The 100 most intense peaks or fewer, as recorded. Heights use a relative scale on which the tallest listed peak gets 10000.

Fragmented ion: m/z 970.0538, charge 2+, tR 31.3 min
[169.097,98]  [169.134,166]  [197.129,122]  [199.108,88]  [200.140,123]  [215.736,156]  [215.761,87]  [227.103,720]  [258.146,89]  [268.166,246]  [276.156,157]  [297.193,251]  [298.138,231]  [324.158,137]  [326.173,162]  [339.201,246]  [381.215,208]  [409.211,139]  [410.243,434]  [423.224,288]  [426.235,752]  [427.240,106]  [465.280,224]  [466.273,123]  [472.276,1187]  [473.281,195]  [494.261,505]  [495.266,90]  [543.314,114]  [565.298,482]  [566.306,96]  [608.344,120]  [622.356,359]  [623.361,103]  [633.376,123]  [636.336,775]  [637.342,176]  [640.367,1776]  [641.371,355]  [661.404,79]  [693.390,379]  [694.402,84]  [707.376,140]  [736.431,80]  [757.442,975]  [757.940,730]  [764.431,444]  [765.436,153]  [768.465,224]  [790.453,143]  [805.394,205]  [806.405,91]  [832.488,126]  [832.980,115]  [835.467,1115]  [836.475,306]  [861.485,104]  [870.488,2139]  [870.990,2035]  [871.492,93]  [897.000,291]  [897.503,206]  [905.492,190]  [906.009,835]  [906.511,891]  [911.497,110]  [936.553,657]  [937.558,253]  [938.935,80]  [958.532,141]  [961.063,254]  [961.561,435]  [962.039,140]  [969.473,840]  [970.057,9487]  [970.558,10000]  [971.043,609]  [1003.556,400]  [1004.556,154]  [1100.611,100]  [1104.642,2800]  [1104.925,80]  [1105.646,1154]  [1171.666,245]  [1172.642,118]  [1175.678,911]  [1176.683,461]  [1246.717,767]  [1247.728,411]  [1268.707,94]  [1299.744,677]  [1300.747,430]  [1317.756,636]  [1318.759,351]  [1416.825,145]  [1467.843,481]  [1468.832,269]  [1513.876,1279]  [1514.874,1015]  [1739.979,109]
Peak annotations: y_2+ (276.156); y_4+ (472.276); y_5+ (543.314); y_6+ (640.367); y_7+ (768.465); y_9+ (936.553); y_11+ (1104.642); y_12+ (1175.678); y_13+ (1246.717); y_14+ (1317.756); y_15+ (1416.825); y_16+ (1513.876); y_16++ (757.442); y_18+ (1739.979); y_18++ (870.488); y_19++ (906.009); b_2+ (200.140); b_3+ (297.193); b_4+ (426.235); b_6+ (622.356); b_7+ (693.390); b_8+ (764.431); b_9+ (835.467); b_11+ (1003.556); b_12+ (1100.611); b_14+ (1299.744); b_16+ (1467.843); b_18++ (832.488); b_19++ (897.000); y_2-H2O+ (258.146); y_18-H2O++ (861.485); b_4-NH3+ (409.211); precursor++ (970.057); internal AP (169.097); internal PV-CO (169.134); internal PV (197.129); internal PE-CO (199.108); internal PE (227.103); internal PVA (268.166); internal APE (298.138); internal PEP (324.158); internal EPV (326.173); internal PVAA (339.201); internal PVAAA (410.243); internal PEPV (423.224); internal PAPAK (465.280); internal PEPVA (494.261); internal PEPVAA (565.298); b_4+ iso1 (427.240); y_4+ iso1 (473.281); internal PEPVA iso1 (495.266); internal PEPVAA iso1 (566.306); b_6+ iso1 (623.361); y_6+ iso1 (641.371); y_16++ iso1 (757.940); b_8+ iso1 (765.436); b_9+ iso1 (836.475); y_18++ iso1 (870.990); y_18++ iso2 (871.492); b_19++ iso1 (897.503); y_19++ iso1 (906.511); y_9+ iso1 (937.558); precursor++ iso1 (970.558); b_11+ iso1 (1004.556); y_11+ iso1 (1105.646); y_12+ iso1 (1176.683); y_13+ iso1 (1247.728); b_14+ iso1 (1300.747); y_14+ iso1 (1318.759); y_16+ iso1 (1514.874)
Proposed peptides:
  KAPEPVAAAPAPAKPAPVEK (99%)
Mods: none; Chemical formula: C89H147N23O25; Share of listed intensity explained: 89%; Cleavages seen: 17 of 19; Protein: Uncharacterized protein (Esi_0311_0009, D7FWQ9); Residues: 106-125; Protein's organism: Ectocarpus siliculosus; Order not fixed by the main ion series: P10-A11, P17-V18

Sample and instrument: Species of origin: Ectocarpus siliculosus. Experimental condition: strain: Ec32; material: histones from isolated nuclei; extract: acid-extracted histones, SDS-PAGE gel band, protease digest. Digestion protease: trypsin. Peptides were fragmented with HCD and the spectra were recorded on Q Exactive HF-X.